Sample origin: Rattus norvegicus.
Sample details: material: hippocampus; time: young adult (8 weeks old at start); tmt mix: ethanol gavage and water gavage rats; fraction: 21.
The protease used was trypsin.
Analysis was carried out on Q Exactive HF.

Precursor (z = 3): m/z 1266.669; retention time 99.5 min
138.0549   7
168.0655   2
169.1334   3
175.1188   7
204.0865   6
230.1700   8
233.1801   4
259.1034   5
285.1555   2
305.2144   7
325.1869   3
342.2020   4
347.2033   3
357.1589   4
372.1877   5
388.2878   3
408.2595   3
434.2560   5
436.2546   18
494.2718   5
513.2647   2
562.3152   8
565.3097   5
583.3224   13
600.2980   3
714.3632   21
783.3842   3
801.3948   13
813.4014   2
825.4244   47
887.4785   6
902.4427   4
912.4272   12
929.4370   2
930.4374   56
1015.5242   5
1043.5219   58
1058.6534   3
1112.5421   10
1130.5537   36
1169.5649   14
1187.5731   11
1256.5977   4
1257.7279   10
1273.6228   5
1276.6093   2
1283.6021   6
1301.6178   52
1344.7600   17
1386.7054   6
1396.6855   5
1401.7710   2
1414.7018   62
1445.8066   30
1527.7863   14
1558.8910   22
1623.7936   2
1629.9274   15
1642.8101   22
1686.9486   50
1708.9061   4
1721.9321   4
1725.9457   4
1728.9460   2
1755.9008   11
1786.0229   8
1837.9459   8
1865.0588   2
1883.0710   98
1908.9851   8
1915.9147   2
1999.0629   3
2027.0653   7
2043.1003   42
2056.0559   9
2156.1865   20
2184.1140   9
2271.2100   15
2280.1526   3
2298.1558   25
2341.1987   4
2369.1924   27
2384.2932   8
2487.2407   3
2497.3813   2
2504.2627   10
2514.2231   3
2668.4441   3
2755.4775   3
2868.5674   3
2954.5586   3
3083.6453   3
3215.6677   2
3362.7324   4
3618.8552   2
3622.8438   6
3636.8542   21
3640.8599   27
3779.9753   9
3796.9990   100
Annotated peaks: [(175.1188, "y(1)"), (259.1034, "int SGN"), (285.1555, "int GNI"), (305.2144, "whole tag"), (325.1869, "int PVGA"), (342.2020, "int IID"), (347.2033, "y(3)"), (357.1589, "int C(cam)PV"), (372.1877, "int LSGN"), (408.2595, "a(1)"), (436.2546, "b(1)"), (494.2718, "y(4)"), (565.3097, "y(5)"), (583.3224, "b(2)"), (714.3632, "b(3)"), (783.3842, "b(4)-H2O"), (801.3948, "b(4)"), (825.4244, "y(7)"), (902.4427, "a(5)"), (912.4272, "b(5)-H2O"), (930.4374, "b(5)"), (1015.5242, "a(6)"), (1043.5219, "b(6)"), (1112.5421, "b(7)-H2O"), (1130.5537, "b(7)"), (1169.5649, "b(8)-H2O"), (1187.5731, "b(8)"), (1257.7279, "y(8)"), (1273.6228, "a(9)"), (1283.6021, "b(9)-H2O"), (1301.6178, "b(9)"), (1344.7600, "y(9)"), (1386.7054, "a(10)"), (1396.6855, "b(10)-H2O"), (1414.7018, "b(10)"), (1445.8066, "y(10)"), (1527.7863, "b(11)"), (1558.8910, "y(11)"), (1629.9274, "y(12)"), (1642.8101, "b(12)"), (1686.9486, "y(13)"), (1755.9008, "b(13)"), (1786.0229, "y(14)"), (1865.0588, "y(15)-H2O"), (1883.0710, "y(15)"), (1915.9147, "b(14)"), (2043.1003, "y(16)"), (2156.1865, "y(17)"), (2271.2100, "y(18)"), (2384.2932, "y(19)"), (2497.3813, "y(20)"), (2668.4441, "y(22)"), (2755.4775, "y(23)"), (2868.5674, "y(24)"), (3215.6677, "y(27)"), (3362.7324, "y(28)")]
Assignment: (tmtpro)-MFMSELSGNIIDIC(cam)PVGALTSK(tmtpro)PYAFTAR
Assignment confidence: near certain
PTMs: a TMTpro tag on the N-terminus, carbamidomethylation on C14 and a TMTpro tag on K22 | Calculated monoisotopic mass: 3796.9851 Da | Bond coverage: 26 of 28 | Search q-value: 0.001 | Protein match: NADH-ubiquinone oxidoreductase 75 kDa subunit, mitochondrial (Ndufs1, Q66HF1) | Protein positions: 213-241 | Neutral mass: 3796.985 Da | Order taken from the database: P23-Y24, T27-A28